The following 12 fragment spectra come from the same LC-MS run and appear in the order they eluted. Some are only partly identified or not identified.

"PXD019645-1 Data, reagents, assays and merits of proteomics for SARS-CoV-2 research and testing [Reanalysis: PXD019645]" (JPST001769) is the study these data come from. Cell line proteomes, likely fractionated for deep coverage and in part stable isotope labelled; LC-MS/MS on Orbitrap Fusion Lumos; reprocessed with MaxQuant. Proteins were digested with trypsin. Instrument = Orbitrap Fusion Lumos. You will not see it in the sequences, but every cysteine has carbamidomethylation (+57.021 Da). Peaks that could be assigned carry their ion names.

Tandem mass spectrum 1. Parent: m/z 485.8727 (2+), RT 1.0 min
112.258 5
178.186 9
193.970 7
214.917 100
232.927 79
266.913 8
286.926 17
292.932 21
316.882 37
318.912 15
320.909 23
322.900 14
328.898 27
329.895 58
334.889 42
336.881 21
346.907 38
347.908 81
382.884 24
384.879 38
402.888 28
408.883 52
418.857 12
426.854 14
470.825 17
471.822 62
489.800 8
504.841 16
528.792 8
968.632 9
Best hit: not identified

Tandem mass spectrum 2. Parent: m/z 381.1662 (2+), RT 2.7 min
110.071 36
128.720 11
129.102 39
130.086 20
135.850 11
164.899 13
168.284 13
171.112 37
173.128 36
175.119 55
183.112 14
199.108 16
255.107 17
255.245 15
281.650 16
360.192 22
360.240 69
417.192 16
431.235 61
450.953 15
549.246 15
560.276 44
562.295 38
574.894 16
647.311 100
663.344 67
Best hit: no confident match

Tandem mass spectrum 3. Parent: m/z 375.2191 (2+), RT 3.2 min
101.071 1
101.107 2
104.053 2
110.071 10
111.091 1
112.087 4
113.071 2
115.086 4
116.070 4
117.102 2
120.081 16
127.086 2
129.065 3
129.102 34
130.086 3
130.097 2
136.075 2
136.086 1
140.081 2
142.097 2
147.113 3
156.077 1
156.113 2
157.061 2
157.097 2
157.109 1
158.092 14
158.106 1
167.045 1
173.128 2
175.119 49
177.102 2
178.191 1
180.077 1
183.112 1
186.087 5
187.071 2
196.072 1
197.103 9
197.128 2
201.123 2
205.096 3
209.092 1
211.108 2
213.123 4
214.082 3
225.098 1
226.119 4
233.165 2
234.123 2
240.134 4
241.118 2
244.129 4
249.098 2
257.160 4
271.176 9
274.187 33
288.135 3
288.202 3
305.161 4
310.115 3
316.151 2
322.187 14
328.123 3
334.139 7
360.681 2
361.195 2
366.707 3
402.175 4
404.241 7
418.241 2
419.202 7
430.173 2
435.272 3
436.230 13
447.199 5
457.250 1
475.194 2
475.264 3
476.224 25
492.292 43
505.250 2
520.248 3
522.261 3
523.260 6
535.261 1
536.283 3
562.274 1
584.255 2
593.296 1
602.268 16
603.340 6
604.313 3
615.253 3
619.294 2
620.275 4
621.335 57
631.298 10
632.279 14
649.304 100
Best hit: unknown

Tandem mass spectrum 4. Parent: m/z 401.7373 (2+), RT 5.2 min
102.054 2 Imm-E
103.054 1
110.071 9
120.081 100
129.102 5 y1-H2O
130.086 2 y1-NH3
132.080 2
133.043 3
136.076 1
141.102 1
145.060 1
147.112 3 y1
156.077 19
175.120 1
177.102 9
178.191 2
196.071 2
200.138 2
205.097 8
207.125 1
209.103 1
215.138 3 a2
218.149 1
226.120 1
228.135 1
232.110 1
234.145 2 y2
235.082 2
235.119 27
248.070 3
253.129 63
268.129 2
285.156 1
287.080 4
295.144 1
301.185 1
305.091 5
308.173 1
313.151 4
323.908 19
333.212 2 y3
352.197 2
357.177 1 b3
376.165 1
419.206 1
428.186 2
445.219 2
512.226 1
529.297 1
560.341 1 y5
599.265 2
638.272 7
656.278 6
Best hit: LENIVSK
Probability correct: 70%
Other possibilities: none close

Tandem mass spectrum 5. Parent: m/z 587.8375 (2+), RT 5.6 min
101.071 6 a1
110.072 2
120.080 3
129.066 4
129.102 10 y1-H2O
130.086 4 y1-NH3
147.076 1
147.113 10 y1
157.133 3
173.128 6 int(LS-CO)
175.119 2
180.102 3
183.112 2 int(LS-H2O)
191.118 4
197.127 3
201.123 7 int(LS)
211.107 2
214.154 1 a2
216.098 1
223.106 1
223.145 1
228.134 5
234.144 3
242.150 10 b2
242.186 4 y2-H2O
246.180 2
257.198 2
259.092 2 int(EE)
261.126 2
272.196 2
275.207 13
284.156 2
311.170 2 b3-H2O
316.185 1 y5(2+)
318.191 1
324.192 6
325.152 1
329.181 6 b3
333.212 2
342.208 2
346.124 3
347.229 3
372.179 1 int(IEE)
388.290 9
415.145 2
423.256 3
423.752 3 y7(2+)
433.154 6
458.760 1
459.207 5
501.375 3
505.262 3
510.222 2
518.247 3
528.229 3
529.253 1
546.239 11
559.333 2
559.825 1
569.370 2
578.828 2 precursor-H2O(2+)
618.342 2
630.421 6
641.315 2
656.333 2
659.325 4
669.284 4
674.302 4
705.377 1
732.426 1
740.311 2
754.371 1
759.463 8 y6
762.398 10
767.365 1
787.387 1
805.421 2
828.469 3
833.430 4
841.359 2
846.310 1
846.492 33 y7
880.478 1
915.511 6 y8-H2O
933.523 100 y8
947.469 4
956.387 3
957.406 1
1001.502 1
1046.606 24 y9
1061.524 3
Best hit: QLSSKIEELK
Probability correct: 90%
Other possibilities: none close
Backbone bonds with an ion: 6 of 9; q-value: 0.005

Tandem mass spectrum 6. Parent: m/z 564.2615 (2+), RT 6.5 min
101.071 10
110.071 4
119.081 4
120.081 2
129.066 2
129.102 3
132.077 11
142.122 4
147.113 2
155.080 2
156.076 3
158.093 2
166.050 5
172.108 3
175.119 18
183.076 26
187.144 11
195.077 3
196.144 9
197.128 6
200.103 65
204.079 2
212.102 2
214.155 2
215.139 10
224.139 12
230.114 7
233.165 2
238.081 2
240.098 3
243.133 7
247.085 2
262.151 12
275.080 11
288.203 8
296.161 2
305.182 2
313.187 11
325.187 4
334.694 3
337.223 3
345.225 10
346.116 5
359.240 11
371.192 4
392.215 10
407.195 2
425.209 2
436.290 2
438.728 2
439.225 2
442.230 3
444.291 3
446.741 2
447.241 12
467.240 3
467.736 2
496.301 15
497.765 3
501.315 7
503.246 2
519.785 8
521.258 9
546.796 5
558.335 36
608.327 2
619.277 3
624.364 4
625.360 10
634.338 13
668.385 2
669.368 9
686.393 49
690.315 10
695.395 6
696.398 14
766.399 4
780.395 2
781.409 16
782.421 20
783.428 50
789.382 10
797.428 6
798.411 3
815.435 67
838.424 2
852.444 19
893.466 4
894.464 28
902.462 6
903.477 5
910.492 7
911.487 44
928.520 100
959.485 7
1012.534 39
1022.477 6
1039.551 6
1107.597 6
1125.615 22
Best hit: no confident match

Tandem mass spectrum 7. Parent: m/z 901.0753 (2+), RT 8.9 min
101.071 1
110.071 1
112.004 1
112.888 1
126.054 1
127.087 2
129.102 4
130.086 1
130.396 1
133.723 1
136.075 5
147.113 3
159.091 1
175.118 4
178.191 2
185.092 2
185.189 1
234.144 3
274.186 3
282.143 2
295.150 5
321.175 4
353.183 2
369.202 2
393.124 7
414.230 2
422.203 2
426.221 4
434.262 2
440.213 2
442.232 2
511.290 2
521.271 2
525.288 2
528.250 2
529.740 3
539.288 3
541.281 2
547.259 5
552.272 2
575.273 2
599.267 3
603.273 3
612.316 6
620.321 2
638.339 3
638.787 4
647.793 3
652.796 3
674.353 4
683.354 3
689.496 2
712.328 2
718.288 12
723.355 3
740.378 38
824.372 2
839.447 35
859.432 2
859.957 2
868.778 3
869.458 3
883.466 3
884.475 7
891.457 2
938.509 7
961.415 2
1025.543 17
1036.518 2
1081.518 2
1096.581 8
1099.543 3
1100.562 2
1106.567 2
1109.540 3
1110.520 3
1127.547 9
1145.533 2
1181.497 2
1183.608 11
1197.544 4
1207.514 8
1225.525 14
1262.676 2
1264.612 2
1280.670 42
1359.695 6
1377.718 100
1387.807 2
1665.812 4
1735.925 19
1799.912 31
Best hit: no peptide assigned

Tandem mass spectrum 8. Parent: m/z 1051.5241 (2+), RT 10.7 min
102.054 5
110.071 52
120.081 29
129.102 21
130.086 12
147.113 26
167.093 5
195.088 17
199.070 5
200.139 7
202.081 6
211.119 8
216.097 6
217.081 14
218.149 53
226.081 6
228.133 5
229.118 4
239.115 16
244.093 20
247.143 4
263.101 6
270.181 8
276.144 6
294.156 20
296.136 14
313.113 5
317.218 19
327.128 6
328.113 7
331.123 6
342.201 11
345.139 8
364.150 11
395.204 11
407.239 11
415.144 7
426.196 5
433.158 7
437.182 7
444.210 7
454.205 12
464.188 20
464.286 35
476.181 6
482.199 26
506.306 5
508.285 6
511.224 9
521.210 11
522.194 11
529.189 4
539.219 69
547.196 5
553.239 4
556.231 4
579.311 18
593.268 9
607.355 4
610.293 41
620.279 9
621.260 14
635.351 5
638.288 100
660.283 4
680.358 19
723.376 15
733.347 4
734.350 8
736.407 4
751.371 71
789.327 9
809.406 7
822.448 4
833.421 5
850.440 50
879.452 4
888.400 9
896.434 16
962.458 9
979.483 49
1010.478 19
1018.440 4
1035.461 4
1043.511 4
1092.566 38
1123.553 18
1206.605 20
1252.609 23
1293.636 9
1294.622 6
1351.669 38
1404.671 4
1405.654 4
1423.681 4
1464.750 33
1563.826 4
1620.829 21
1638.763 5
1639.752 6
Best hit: no reliable match

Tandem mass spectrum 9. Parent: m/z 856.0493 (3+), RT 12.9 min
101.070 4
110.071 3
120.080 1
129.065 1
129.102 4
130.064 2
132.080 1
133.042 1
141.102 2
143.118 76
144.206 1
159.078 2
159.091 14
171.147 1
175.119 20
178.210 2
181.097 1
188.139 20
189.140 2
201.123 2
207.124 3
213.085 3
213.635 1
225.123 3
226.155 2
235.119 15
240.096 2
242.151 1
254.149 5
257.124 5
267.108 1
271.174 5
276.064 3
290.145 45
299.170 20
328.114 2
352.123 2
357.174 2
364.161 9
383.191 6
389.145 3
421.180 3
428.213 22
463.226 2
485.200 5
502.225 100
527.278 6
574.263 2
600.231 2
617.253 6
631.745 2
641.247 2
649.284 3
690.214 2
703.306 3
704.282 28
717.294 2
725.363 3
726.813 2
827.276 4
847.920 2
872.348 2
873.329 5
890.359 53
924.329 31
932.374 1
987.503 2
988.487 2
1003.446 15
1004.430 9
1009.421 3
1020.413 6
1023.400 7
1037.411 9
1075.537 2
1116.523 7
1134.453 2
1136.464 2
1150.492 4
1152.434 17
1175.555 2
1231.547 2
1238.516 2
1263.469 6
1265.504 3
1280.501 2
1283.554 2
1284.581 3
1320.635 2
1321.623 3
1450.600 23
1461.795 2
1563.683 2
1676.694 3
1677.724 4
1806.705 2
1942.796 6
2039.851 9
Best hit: unknown

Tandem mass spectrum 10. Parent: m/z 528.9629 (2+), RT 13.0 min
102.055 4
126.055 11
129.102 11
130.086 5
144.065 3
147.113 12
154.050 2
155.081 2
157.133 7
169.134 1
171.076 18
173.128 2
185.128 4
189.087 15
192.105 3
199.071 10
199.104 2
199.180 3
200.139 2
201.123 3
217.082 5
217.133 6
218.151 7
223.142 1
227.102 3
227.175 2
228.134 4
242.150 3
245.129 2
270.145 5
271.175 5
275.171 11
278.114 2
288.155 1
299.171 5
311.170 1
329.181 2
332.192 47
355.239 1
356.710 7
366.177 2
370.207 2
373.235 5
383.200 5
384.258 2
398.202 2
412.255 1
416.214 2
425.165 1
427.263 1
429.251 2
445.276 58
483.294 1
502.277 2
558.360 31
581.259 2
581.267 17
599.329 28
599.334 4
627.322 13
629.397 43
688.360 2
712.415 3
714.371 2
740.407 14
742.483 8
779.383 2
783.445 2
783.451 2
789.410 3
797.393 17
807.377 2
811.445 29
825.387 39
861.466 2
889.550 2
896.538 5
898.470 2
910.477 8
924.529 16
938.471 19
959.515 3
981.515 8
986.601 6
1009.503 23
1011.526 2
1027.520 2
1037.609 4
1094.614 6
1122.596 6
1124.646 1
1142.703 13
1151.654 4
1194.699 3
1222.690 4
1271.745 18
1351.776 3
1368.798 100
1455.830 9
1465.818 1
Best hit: none found

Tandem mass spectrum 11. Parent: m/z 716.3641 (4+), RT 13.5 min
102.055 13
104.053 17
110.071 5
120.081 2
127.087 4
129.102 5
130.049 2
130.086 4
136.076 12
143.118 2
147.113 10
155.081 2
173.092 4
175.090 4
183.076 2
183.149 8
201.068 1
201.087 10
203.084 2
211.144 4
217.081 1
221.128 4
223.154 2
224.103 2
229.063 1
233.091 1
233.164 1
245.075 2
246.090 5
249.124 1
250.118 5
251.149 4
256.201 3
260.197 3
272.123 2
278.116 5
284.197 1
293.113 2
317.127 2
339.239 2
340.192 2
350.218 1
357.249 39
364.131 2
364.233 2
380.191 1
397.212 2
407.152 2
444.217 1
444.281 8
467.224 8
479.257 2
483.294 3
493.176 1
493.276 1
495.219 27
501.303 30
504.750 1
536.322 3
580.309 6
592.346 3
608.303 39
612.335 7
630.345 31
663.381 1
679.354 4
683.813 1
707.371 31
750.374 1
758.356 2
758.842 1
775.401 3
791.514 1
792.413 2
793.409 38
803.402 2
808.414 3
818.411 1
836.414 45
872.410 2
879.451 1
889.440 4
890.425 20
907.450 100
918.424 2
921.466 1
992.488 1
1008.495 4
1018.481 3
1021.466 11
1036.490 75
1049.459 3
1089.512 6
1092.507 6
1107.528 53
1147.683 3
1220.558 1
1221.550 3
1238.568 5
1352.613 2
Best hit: none found

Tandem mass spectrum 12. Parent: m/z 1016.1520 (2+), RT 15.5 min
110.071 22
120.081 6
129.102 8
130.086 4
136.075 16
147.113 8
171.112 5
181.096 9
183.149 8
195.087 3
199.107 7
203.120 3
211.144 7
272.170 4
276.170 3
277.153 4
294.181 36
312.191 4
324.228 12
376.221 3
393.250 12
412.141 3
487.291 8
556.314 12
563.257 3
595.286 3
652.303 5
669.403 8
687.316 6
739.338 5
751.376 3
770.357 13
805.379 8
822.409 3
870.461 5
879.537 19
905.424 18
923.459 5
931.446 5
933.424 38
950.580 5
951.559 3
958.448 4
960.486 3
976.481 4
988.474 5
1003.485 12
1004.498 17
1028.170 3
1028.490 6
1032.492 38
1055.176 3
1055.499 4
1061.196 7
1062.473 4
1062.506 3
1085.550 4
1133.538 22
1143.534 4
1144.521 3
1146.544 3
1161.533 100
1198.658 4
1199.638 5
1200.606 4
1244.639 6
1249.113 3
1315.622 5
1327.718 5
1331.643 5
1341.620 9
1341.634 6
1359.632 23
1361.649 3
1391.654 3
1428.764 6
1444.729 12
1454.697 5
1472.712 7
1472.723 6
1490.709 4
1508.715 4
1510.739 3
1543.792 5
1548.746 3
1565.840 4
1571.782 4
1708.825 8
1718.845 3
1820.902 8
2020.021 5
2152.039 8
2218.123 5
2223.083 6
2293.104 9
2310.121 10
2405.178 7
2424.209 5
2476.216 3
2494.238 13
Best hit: unassigned